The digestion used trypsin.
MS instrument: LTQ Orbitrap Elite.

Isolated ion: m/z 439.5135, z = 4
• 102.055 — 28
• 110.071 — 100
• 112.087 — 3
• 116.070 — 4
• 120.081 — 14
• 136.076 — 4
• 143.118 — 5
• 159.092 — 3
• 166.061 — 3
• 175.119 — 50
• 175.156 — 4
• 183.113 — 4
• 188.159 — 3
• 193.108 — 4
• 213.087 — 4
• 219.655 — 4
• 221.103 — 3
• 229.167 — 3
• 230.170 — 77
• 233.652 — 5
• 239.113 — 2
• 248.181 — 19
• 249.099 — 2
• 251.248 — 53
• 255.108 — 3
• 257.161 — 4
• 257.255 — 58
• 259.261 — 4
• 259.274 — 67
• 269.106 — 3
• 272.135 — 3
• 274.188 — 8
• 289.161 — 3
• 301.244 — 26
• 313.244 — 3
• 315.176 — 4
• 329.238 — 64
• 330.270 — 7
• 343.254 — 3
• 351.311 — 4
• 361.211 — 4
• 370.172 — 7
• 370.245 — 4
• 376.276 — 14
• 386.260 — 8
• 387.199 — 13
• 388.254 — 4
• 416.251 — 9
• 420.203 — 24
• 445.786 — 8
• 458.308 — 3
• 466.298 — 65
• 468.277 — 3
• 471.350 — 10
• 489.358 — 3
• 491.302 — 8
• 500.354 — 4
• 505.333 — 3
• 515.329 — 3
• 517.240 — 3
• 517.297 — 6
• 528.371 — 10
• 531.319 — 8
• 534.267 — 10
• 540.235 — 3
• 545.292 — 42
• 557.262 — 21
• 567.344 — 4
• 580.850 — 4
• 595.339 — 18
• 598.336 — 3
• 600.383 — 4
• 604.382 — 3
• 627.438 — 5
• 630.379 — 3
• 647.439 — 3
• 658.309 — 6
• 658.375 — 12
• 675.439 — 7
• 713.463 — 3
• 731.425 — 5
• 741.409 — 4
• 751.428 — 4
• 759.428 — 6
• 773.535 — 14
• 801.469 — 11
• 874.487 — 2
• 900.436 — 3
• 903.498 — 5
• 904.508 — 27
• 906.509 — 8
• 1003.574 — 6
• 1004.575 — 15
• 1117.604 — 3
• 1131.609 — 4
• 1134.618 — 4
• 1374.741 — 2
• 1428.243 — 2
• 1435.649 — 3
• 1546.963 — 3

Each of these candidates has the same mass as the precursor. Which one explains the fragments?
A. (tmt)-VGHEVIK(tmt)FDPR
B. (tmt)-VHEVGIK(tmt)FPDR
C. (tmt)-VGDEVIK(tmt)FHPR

Answer: B
Number of matched b and y ions: 6 for A, 10 for B and 4 for C.

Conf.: 99%
Assigned peaks:
175.119 y1+ +R
387.199 y3+ +PD
534.267 y4+ +F
531.319 y7++ +GIK(tmt)
580.850 y8++ +V
329.238 b1+ +(tmt)-V
466.298 b2+ +H
233.652 b2++
595.339 b3+ +E
751.428 b5+ +VG
272.135 y2-H2O+
370.172 y3-NH3+
517.240 y4-NH3+
301.244 a1+
567.344 a3+
528.371 int GIK(tmt)
627.438 int VGIK(tmt)
675.439 int GIK(tmt)F
102.055 imm E
110.071 imm H
112.087 imm R-NH3
120.081 imm F
230.170 whole tag